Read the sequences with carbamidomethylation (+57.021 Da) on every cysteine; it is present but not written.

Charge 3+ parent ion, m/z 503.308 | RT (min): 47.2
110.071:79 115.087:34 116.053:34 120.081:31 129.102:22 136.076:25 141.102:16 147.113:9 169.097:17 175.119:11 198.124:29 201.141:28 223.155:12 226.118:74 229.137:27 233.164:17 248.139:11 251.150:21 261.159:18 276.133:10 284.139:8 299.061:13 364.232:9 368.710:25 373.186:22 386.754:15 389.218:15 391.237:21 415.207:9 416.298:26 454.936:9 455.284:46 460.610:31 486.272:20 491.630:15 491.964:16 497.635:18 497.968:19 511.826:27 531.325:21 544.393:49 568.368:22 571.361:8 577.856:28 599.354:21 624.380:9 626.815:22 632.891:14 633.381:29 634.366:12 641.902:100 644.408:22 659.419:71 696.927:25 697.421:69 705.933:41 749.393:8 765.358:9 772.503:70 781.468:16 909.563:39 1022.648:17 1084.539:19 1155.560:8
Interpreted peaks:
110.07 → immonium H
120.08 → immonium F
129.10 → y1-H2O
147.11 → y1
198.12 → a2
223.16 → internal LH-CO
226.12 → b2
233.16 → internal FL-CO
248.14 → internal QF-CO
251.15 → internal LH
261.16 → internal FL
276.13 → internal QF
364.23 → internal LLH
368.71 → b6++
373.19 → b3
386.75 → y6++
389.22 → internal QFL
416.30 → y3
455.28 → y7++
486.27 → b4
497.64 → precursor-NH3+++
497.97 → precursor-NH3+++ isotope
511.83 → y8++
544.39 → y4
568.37 → y9++
571.36 → a5
599.35 → b5
632.89 → y10-H2O++
641.90 → y10++
659.42 → y5
696.93 → y11-H2O++
697.42 → y11-NH3++
705.93 → y11++
772.50 → y6
909.56 → y7
1022.65 → y8
Peptide candidates:
- PQFLLHLDKIRK [0.99]
Modified residues: none | Bonds covered: 10 of 11 | Taxon: Homo sapiens | Precursor neutral mass: 1506.902 Da

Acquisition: Taxon: Homo sapiens. Fragmentation = HCD.